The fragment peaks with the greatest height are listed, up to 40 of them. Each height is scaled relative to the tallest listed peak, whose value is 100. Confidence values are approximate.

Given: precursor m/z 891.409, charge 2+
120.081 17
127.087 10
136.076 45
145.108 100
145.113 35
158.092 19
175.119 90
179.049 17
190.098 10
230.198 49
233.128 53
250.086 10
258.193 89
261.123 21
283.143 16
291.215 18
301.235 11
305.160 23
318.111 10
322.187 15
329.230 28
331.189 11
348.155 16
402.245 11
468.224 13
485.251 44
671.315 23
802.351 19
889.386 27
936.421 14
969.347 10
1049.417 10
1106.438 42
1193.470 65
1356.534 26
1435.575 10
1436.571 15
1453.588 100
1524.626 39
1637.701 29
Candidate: (itraq4)-LAPYSGC(cam)SMGEYFR - very high
Modifications: an iTRAQ 4-plex tag on the N-terminus and carbamidomethylation on C7 | Formula: C76[13C]3H116N19[15N]O23S2 | Monoisotopic mass: 1780.8035 Da | Share of listed intensity explained: 84% | Cleavages seen: 12 of 13 | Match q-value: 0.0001 | Source protein: ATP synthase F(1) complex subunit alpha, mitochondrial (Atp5f1a, Q03265) | Neutral mass: 1780.803 Da | Peptide ends: one end was not made by the enzyme | Residues whose order the peaks leave open: G10-E11
Ions assigned: y(12)+ at 1453.588, whole tag at 145.108, y(1)+ at 175.119, b(1)+ at 258.193, y(10)+ at 1193.470, internal-PY-CO at 233.128, a(1)+ at 230.198, imm(Y) at 136.076, y(3)+ at 485.251, y(9)+ at 1106.438, y(13)+ at 1524.626, b(2)+ at 329.230, y(7)+ at 889.386, y(11)+ at 1356.534, y(2)-NH3+ at 305.160, y(5)+ at 671.315, internal-PY at 261.123, y(6)+ at 802.351, y(1)-NH3+ at 158.092, imm(F) at 120.081, internal-PYS at 348.155, y(2)+ at 322.187, y(12)-NH3+ at 1436.571, y(3)-NH3+ at 468.224, a(2)+ at 301.235, internal-MGE at 318.111, y(8)+ at 1049.417, y(12)-H2O+ at 1435.575

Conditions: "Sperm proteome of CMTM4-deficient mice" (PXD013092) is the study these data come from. The sample comes from Mus musculus. Sample conditions: material: sperm; itraq mix: Cmtm4 knockout and wild type. For digestion, trypsin was used. Mass spectrometer used: Q Exactive.